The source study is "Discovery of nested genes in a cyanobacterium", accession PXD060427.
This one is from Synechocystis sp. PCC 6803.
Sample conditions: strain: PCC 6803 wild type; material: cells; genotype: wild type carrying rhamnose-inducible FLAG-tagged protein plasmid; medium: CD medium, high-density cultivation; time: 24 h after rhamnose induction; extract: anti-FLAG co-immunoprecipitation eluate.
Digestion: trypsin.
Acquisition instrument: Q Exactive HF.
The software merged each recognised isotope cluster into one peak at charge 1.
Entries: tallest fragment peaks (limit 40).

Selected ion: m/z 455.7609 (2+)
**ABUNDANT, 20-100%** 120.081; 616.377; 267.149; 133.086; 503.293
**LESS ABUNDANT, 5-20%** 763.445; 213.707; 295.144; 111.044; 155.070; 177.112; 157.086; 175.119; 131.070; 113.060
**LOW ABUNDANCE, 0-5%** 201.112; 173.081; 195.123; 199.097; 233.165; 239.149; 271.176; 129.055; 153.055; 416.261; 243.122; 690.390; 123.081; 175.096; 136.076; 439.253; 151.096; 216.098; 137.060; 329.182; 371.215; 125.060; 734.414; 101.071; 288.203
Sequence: FFISQIR
P(correct): 0.99
Modifications: none | Precursor mass error: +0.0 ppm | Share of listed intensity explained: 68% | Bond coverage: 6 of 6 | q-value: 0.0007 | Protein match: Slr0489 protein (slr0489, Q55180) | Precursor neutral mass: 909.507 Da | Stretches of unproven order: none
Ion assignments: y1 at 175.119 | y2 at 288.203 | y3 at 416.261 | y4 at 503.293 | y5 at 616.377 | y6 at 763.445 | b2 at 295.144 | y2-NH3 at 271.176 | a2 at 267.149 | internal-SQ at 216.098 | internal-ISQ at 329.182 | immonium Q at 101.071 | immonium F at 120.081